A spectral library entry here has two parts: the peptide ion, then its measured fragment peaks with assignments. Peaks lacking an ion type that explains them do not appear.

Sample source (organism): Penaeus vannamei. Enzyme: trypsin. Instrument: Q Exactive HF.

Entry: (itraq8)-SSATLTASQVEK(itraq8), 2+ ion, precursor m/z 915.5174
(305.2072,584) (tag ion), (392.2371,481) (b(1)), (451.3140,999) (y(1)), (461.2550,119) (b(2)-H2O), (479.2713,225) (b(2)), (532.2983,98) (b(3)-H2O)
(550.3087,312) (b(3)), (562.3469,117) (y(2)-H2O), (580.3542,454) (y(2)), (633.3419,155) (b(4)-H2O), (651.3578,442) (b(4)), (679.4156,186) (y(3))
(746.4274,202) (b(5)-H2O), (764.4384,516) (b(5)), (847.4683,194) (b(6)-H2O), (865.4858,266) (b(6)), (894.5181,267) (y(5)), (906.5002,319) (precursor-H2O²⁺)
(907.0138,290) (precursor-NH3²⁺), (918.5060,186) (b(7)-H2O), (936.5240,236) (b(7)), (965.5462,185) (y(6)), (1005.5310,136) (b(8)-H2O), (1023.5549,129) (b(8))
(1066.5978,246) (y(7)), (1133.5983,194) (b(9)-H2O), (1151.6160,209) (b(9)), (1179.6708,171) (y(8)), (1250.6815,192) (b(10)), (1280.7124,154) (y(9))
(1379.7142,245) (b(11)), (1438.8000,126) (y(11))
Posterior probability: 99%